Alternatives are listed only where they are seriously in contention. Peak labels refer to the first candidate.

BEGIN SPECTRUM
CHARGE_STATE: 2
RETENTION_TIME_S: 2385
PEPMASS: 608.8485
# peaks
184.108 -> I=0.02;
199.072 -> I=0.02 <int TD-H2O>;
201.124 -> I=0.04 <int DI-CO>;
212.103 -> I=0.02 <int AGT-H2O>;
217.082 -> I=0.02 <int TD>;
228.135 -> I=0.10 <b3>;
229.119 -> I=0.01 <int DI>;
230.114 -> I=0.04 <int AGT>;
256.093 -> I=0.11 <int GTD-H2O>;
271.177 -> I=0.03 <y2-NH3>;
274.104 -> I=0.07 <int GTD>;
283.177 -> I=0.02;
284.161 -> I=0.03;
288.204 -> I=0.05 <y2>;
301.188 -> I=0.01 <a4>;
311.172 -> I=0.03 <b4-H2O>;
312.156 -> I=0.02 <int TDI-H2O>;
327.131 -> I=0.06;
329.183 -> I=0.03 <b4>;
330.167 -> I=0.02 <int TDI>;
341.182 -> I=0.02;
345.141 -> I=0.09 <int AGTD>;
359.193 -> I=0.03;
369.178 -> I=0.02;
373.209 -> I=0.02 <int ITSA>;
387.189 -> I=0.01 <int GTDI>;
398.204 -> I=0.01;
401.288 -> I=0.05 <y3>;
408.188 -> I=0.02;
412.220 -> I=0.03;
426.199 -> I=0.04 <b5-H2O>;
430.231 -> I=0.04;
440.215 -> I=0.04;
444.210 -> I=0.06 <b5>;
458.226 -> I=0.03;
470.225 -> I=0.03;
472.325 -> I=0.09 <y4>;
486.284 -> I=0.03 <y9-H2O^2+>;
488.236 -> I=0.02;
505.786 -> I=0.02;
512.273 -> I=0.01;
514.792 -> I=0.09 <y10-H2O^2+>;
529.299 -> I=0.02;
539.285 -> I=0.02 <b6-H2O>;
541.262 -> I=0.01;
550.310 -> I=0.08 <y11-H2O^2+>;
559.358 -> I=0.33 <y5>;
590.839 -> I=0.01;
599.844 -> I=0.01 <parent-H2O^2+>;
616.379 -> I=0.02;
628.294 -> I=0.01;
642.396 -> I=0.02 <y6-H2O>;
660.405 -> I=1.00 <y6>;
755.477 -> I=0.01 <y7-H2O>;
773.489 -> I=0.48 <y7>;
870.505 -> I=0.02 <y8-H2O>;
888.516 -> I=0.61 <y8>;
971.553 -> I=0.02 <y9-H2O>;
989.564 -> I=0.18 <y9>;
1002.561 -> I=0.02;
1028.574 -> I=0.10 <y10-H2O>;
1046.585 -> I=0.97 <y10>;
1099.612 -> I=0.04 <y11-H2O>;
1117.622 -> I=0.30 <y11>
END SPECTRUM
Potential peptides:
  VAGTDITSAIIR, high, 99%
Modifications: none | Chemical formula: C52H93N15O18 | Error: +0.1 ppm | Matched intensity: 90% | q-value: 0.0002 | Protein match: Cell shape-determining protein MreB (mreB-1, Q8KEY5) | Organism: Chlorobaculum tepidum | Precursor neutral mass: 1215.682 Da | Stretches of unproven order: I11-R12

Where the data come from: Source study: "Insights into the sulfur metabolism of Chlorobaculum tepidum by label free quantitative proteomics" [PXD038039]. Taxon: Chlorobaculum tepidum TLS. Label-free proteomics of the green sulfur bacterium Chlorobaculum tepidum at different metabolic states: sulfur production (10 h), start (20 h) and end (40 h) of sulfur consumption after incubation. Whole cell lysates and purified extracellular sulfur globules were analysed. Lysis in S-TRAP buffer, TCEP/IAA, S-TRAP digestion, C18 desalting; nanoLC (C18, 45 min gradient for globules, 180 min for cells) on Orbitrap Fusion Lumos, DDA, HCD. The digest was prepared with trypsin. Fragmentation used: HCD.